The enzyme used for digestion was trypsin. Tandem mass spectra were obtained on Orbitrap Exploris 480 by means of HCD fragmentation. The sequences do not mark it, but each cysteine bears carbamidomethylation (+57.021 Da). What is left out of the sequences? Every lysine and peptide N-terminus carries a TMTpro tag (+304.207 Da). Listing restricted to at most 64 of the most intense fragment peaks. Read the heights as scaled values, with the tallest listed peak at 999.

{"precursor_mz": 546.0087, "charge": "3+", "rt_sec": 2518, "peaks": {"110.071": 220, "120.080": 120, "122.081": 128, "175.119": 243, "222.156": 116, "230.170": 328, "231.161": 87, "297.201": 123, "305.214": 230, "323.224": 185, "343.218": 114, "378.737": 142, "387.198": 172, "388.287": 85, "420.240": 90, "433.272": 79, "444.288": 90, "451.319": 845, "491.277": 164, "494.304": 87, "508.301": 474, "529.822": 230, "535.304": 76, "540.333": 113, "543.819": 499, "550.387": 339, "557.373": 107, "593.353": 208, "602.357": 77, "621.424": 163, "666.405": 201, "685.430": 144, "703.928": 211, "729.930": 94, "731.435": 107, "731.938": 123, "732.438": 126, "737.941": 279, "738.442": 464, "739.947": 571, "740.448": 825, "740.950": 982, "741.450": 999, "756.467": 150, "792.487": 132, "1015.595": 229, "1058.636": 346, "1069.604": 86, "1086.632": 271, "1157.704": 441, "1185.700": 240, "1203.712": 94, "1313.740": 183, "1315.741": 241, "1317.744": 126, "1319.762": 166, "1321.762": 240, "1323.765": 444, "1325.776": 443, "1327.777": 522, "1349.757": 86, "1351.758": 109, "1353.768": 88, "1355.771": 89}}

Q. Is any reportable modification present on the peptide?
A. The answer is no.

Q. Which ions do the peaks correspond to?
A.
m/z 451.319: y1
m/z 550.387: y2
m/z 621.424: y3
m/z 792.487: y5
m/z 231.161: b1++
m/z 1015.595: b7
m/z 508.301: b7++
m/z 1086.632: b8
m/z 543.819: b8++
m/z 1185.700: b9
m/z 593.353: b9++
m/z 557.373: b2-NH3
m/z 685.430: b3-NH3
m/z 343.218: b3-NH3++
m/z 756.467: b4-NH3
m/z 378.737: b4-NH3++
m/z 1069.604: b8-NH3
m/z 535.304: b8-NH3++
m/z 1058.636: a8
m/z 1157.704: a9
m/z 540.333: precursor-NH3+++
m/z 305.214: cleaved tag

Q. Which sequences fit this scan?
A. RLQAAGNAVK (99%)

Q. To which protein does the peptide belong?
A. Talin-1 (TLN1, Q9Y490), residues 2455 to 2464 (other genes whose proteins hold it: 1).

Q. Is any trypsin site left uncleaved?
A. 1 found, after R1.